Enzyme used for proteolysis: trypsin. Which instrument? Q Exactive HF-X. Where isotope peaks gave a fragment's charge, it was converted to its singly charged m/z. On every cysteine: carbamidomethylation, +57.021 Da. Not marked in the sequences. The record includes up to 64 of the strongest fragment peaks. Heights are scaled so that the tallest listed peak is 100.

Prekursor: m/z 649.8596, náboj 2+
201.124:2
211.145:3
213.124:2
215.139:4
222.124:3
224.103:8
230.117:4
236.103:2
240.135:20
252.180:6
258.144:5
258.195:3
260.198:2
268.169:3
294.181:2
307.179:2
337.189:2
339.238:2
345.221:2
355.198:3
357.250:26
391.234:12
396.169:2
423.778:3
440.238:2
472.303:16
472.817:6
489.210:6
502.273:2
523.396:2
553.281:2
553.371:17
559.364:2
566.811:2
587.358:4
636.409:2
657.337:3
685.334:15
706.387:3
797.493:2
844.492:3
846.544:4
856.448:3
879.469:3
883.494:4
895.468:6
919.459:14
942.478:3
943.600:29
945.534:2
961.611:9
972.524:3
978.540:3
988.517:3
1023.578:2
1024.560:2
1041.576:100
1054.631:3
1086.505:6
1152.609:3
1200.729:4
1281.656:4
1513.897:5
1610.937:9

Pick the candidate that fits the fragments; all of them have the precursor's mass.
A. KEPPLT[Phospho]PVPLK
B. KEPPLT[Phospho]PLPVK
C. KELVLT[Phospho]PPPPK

Pick A, KEPPLT[Phospho]PVPLK. Counting the matched b and y ions gives 8 for A, 5 for B and 4 for C.

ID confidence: 0.99
Peaks accounted for: y2 at 260.20; y3 at 357.25; y5 at 553.37; y9 at 1041.58; b2 at 258.14; b3 at 355.20; b8 at 942.48; b10 at 1152.61; y3-H2O at 339.24; y6-H3PO4 at 636.41; y8-H3PO4 at 846.54; y8-H3PO4(2+) at 423.78; y9-H3PO4 at 943.60; y9-H3PO4(2+) at 472.30; b2-H2O at 240.14; b3-H2O at 337.19; b8-H3PO4 at 844.49; b10-H3PO4 at 1054.63; internal-PL at 211.15; internal-PVP at 294.18; internal-PPLT[Phospho] at 489.21; internal-PPLT[Phospho]PV at 685.33